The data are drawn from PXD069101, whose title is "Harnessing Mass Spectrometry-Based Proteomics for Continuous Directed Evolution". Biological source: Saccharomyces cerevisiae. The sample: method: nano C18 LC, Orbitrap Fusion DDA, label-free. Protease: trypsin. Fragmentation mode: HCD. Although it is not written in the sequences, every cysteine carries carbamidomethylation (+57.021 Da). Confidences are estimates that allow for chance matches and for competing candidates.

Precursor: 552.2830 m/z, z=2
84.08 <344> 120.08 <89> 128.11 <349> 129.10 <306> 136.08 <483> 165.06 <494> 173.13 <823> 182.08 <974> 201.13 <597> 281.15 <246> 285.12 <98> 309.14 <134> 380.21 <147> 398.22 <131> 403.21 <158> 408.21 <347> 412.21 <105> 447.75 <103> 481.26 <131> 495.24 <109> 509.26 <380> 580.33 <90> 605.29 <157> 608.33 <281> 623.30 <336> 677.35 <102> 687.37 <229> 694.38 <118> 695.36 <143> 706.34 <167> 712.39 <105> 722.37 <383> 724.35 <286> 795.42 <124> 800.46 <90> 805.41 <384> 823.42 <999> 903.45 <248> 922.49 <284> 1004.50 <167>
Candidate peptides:
- VTGGGHVSQVY [99%]
Chemical formula: C48H74N14O16
Monoisotopic mass: 1102.5407 Da
Matched intensity: 61%
Cleavages seen: 7 of 10
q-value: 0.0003
Termini: one end was not made by the enzyme
Stretches of unproven order: G3-H6
Annotation: imm(Y) 136.08; a2 173.13; y1 182.08; b2 201.13; y2 281.15; internal GGGH 309.14; b9-H2O(2+) 403.21; b9(2+) 412.21; a6 481.26; b6 509.26; a7 580.33; b7 608.33; b8-H2O 677.35; b8 695.36; a9 795.42; b9-H2O 805.41; b9 823.42; y9 903.45; b10 922.49; y10 1004.50